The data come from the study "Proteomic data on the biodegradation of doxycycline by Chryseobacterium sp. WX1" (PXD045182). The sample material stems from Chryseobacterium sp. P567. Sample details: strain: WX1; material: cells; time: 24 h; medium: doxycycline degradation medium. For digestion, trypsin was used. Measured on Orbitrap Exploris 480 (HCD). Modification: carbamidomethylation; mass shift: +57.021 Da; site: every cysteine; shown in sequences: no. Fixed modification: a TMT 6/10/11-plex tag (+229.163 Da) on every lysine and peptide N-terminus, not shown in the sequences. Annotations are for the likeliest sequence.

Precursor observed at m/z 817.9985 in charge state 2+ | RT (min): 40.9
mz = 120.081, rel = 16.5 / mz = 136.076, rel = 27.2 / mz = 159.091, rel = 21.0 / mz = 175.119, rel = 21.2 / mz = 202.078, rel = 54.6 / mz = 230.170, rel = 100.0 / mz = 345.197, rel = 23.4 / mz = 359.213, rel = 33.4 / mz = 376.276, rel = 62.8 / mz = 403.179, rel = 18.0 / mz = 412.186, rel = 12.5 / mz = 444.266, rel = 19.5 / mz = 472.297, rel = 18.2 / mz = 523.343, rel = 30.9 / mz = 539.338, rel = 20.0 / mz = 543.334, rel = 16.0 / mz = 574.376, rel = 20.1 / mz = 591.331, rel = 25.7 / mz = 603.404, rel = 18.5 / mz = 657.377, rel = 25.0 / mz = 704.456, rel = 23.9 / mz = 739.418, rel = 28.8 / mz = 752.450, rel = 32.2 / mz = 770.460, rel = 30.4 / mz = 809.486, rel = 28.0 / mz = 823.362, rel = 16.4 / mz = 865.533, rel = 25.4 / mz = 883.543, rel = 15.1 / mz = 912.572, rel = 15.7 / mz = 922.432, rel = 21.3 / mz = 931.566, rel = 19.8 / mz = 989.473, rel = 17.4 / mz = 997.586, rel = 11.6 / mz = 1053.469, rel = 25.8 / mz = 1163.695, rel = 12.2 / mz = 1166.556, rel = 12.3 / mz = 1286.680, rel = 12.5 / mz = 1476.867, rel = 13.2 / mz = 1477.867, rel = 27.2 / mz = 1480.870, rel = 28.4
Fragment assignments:
376.276	y1 +K
603.404	y4 +GGI
704.456	y5 +T
931.566	y7 +NI
345.197	b1 +D
444.266	b2 +V
591.331	b3 +F
809.486	prec-NH3++
120.081	imm. F
230.170	intact tag
Candidate sequences:
  DVFLNITGGIK - 99%
Modifications: only the fixed ones
Monoisotopic mass: 1633.9809 Da
Precursor error: +1.0 ppm
Matched intensity: 34%
Neutral mass: 1633.982 Da
Residues the ladder does not order: N5-I6, G8-I10